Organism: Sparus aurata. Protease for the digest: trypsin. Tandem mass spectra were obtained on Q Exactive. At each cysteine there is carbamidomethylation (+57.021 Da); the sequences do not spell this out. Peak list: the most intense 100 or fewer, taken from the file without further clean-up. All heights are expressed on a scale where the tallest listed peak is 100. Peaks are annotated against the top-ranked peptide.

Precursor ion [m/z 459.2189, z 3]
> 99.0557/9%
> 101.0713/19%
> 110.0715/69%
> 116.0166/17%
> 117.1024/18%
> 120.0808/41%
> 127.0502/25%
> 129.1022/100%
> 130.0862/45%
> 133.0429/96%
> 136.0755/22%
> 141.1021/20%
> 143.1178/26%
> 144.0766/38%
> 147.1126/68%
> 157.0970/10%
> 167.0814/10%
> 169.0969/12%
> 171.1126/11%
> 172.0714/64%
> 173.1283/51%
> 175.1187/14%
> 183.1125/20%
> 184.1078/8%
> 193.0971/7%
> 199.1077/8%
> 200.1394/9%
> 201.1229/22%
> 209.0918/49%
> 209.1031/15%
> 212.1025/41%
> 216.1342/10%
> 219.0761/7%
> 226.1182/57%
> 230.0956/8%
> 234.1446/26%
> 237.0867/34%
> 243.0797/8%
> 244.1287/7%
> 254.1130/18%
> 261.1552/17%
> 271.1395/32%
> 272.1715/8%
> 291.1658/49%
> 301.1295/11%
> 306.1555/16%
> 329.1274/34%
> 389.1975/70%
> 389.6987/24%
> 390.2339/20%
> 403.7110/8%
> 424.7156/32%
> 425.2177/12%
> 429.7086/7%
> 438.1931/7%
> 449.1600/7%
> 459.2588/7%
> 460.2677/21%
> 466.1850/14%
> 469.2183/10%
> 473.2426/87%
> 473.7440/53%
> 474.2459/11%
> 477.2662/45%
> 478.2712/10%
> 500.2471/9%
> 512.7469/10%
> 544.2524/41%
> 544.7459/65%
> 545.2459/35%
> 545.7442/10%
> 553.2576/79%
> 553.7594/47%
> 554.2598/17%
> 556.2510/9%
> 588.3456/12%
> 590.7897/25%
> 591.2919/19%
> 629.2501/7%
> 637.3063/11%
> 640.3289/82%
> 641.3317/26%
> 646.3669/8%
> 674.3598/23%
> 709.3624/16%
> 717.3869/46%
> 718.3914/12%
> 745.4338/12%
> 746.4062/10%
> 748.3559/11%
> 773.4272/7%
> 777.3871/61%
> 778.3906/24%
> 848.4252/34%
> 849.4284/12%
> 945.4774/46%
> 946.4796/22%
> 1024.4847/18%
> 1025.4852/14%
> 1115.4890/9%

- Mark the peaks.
  110.0715 immonium H
129.1022 y_1-H2O
130.0862 y_1-NH3
133.0429 immonium C(cam)
136.0755 immonium Y
141.1021 internal-PA-CO
144.0766 a_2
147.1126 y_1
157.0970 internal-GV
169.0969 internal-PA
172.0714 b_2
209.1031 internal-AH
216.1342 y_2-H2O
226.1182 internal-SVG-H2O
234.1446 y_2
244.1287 internal-SVG
254.1130 b_3-NH3
271.1395 b_3
291.1658 y_3
301.1295 internal-HY
306.1555 internal-PAH
329.1274 internal-CPA
389.1975 y_7++
389.6987 y_7++ M+1
390.2339 y_4
424.7156 y_8++
425.2177 y_8++ M+1
466.1850 internal-CPAH
469.2183 internal-PAHY
473.2426 y_9++
473.7440 y_9++ M+1
474.2459 y_9++ M+2
477.2662 y_5
478.2712 y_5 M+1
544.2524 y_10-H2O++
544.7459 y_10-NH3++
545.2459 y_10-NH3++ M+1
545.7442 y_10-NH3++ M+2
553.2576 y_10++
553.7594 y_10++ M+1
554.2598 y_10++ M+2
556.2510 internal-PAHYS
640.3289 y_6
641.3317 y_6 M+1
777.3871 y_7
778.3906 y_7 M+1
848.4252 y_8
849.4284 y_8 M+1
945.4774 y_9
946.4796 y_9 M+1

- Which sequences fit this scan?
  {"NGVCPAHYSVGSK": "99%"}

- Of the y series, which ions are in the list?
  y1, y2, y3, y4, y5, y6, y7, y8, y9 and y10.

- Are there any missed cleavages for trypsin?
  The peptide contains none.

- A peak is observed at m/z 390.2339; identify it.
  m/z 390.2339 is y_4: the last 4 residues (VGSK), charge 1+.